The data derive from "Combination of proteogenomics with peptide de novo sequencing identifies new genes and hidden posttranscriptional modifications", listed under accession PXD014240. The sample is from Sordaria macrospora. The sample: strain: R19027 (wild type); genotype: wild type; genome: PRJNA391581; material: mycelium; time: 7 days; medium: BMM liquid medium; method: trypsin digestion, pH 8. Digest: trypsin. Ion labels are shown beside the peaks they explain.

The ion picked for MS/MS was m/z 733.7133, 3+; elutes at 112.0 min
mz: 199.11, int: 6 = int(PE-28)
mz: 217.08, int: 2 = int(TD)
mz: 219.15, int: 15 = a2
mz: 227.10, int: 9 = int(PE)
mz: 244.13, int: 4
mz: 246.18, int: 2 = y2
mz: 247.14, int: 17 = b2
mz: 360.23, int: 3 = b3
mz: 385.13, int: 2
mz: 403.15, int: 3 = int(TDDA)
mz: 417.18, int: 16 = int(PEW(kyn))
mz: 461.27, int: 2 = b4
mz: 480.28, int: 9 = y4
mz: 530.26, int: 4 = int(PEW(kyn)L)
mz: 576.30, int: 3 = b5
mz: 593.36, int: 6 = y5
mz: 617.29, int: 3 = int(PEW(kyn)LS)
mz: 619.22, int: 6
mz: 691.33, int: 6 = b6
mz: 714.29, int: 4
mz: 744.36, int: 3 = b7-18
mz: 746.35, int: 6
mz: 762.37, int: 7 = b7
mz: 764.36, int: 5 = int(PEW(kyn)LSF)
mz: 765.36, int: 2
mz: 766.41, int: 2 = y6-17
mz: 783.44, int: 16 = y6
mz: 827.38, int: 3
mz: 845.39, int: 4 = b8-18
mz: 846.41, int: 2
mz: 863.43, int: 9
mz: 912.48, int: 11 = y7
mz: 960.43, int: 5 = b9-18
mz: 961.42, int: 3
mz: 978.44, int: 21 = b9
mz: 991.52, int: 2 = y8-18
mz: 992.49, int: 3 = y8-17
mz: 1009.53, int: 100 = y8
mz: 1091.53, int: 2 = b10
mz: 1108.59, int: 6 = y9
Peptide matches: {"VFITDDATDLVPEW(kyn)LSFVK": 0.90}
PTMs: oxidation to kynurenine on W14 | Chemical formula: C103H155N21O32 | Calculated monoisotopic mass: 2198.1147 Da | Precursor mass error: +1.5 ppm | Share of listed intensity explained: 87% | Cleavages seen: 14 of 18 | From protein: Histidine kinase/HSP90-like ATPase domain-containing protein (SMACR_04445, A0A8S8ZWW4) | Precursor neutral mass: 2198.118 Da | Order not shown by the fragments: V1-F2, T8-D9, S16-F17, V18-K19